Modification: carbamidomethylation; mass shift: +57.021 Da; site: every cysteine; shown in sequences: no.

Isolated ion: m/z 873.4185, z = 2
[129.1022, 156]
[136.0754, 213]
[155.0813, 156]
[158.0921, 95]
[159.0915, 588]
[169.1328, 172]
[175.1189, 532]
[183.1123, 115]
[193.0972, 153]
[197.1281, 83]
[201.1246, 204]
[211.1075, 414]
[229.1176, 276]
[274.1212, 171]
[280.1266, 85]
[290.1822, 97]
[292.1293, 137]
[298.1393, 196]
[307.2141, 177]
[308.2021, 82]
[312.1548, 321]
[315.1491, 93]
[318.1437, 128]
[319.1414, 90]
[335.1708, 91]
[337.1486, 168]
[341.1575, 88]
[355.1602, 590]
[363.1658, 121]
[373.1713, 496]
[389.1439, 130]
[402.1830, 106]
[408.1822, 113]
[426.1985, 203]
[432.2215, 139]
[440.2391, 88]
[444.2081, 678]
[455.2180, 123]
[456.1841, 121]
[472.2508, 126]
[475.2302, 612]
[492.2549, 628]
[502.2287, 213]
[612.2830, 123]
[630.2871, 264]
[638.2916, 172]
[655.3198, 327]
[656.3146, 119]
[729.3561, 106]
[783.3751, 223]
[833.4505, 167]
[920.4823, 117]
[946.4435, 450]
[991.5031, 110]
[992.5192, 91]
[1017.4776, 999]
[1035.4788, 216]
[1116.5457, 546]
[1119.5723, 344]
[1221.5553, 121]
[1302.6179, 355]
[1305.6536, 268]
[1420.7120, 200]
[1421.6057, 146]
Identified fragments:
136.0754	imm Y
155.0813	int. PG
158.0921	y1-NH3
159.0915	imm W
175.1189	y1
201.1246	a2
211.1075	b2-H2O
229.1176	b2
292.1293	int. YQ
298.1393	b3-H2O
318.1437	int. YPG
355.1602	b4-H2O
363.1658	int. AYQ
373.1713	b4
426.1985	b5-H2O
444.2081	b5
475.2302	y4-NH3
492.2549	y4
612.2830	b6-H2O
630.2871	b6
638.2916	y5-NH3
655.3198	y5
729.3561	b7
783.3751	y6
946.4435	y7
1017.4776	y8
1116.5457	y9
1302.6179	y10
Peptide call: (ac)-VSSGAWVAYQYPGYR - 90%
Chemical formula: C82H112N20O23
Error: +0.9 ppm
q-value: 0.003
Source protein: Beta-crystallin A2 (Cryba2, Q9JJV1)
Location: 145-159
Residues the ladder does not order: V1-S2, S3-G4, P12-Y14

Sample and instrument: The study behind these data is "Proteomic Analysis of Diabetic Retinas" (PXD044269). Organism: Mus musculus. The sample: strain: C57BL/6J; material: retina; extract: global proteome (no glycan enrichment). Digest: trypsin. Precursors were fragmented using HCD; instrument: LTQ Orbitrap Velos.